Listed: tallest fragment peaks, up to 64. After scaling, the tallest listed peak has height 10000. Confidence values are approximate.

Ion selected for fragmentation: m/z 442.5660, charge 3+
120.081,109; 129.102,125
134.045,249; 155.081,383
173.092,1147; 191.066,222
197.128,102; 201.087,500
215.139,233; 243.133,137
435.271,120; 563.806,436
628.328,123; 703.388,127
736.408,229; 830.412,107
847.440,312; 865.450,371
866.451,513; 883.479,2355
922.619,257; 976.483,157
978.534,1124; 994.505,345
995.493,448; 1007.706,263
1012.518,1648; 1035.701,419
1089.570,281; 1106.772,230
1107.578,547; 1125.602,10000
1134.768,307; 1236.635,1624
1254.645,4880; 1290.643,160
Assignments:
120.081	imm. F
173.092	a2
201.087	b2
215.139	int(EI-CO)
243.133	int(EI)
435.271	y3
703.388	y5-NH3
866.451	y6-NH3
883.479	y6
994.505	y7-H2O
995.493	y7-NH3
1012.518	y7
1125.602	y8
1236.635	y9-H2O
1254.645	y9
Rank 1: AEIEYRERLF (secure, 99%)
Mods: none; Calculated monoisotopic mass: 1324.6776 Da; Precursor mass error: -1.0 ppm; Matched intensity: 79%; Bond coverage: 5 of 9; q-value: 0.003; Source protein: Proton-coupled zinc antiporter SLC30A9, mitochondrial (SLC30A9, Q6PML9); Protein positions: 197-206; Species: Homo sapiens; Precursor neutral mass: 1324.676 Da

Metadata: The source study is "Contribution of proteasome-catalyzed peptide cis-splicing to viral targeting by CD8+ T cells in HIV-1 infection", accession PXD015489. Derived from Homo sapiens. Experimental condition: strain: C8166; material: T cell line cells; treatment: uninfected; extract: HLA class I-bound peptides (W6/32 immunoprecipitation). The peptides were measured without protease digestion. Acquired on Orbitrap Fusion Lumos.